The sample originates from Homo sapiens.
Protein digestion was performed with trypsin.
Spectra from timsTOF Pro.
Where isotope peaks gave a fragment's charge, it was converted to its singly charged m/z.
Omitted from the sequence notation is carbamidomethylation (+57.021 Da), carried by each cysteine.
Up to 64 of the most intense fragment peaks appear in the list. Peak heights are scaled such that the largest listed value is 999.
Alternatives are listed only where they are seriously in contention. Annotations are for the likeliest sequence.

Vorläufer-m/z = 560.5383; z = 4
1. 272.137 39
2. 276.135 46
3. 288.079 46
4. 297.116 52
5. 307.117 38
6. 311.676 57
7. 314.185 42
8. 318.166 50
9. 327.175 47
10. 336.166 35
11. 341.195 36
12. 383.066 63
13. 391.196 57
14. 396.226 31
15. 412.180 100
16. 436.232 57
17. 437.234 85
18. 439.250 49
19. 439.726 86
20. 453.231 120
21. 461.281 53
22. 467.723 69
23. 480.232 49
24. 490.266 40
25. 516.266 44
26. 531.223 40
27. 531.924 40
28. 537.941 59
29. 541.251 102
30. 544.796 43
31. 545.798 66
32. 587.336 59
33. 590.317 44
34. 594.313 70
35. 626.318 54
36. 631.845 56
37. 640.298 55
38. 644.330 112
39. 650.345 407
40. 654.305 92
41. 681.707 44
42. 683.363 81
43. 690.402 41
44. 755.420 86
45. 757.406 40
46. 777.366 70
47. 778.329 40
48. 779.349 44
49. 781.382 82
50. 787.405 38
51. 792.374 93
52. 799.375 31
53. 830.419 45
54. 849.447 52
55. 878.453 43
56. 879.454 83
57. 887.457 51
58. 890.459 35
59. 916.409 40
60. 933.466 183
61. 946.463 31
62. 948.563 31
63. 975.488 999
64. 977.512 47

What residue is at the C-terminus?
Arginine (R).

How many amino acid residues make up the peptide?
20 residues long.

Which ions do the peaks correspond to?
276.135 is internal GAF | 391.196 is y6++ | 436.232 is y11+++ | 437.234 is b3 | 439.726 is y7++ | 516.266 is y4 | 544.796 is y9++ | 594.313 is b17+++ | 644.330 is y5 | 650.345 is b6 | 781.382 is y6 | 878.453 is y7 | 933.466 is b9 | 975.488 is y8

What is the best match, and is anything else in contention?
WHLGVGPEGAFLPPHQGFHR, 0.99

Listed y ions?
y4, y5, y6, y7, y8, y9 and y11.

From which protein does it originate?
Arylsulfatase A (ARSA, P15289), residues 124 to 143.

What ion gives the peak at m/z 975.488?
Assignment for m/z 975.488: y8, i.e. the last 8 residues (PPHQGFHR), charge 1+.

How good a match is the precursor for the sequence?
The calculated m/z comes out at 560.5382, for an error of +0.3 ppm.